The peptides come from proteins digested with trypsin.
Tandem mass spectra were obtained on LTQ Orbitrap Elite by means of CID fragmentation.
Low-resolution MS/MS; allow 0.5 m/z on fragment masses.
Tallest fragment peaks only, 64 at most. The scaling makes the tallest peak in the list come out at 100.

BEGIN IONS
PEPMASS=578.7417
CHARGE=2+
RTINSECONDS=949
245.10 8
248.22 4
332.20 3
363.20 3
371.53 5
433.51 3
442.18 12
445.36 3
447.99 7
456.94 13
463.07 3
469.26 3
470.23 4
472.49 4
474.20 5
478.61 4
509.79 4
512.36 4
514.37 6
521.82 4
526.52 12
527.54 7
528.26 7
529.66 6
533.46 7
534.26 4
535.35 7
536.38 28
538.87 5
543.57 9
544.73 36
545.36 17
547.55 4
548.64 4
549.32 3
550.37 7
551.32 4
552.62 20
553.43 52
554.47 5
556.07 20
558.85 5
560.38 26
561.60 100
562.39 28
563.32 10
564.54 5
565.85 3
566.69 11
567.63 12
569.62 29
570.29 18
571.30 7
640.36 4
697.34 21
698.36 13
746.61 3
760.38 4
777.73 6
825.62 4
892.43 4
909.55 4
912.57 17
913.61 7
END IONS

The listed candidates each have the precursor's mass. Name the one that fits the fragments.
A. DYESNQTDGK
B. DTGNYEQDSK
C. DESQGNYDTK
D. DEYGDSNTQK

Best fit: C
Matches (b and y ions) = 1 for A, 3 for B, 11 for C and 3 for D.

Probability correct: 99%
Annotated peaks: 245.10 [b2]; 248.22 [y2]; 332.20 [b3]; 363.20 [y3]; 442.18 [b4-H2O]; 456.94 [y8(2+)]; 526.52 [y4]; 569.62 [precursor-H2O(2+)]; 640.36 [y5]; 697.34 [y6]; 892.43 [b8-NH3]; 909.55 [b8]; 912.57 [y8]; 913.61 [y8+i]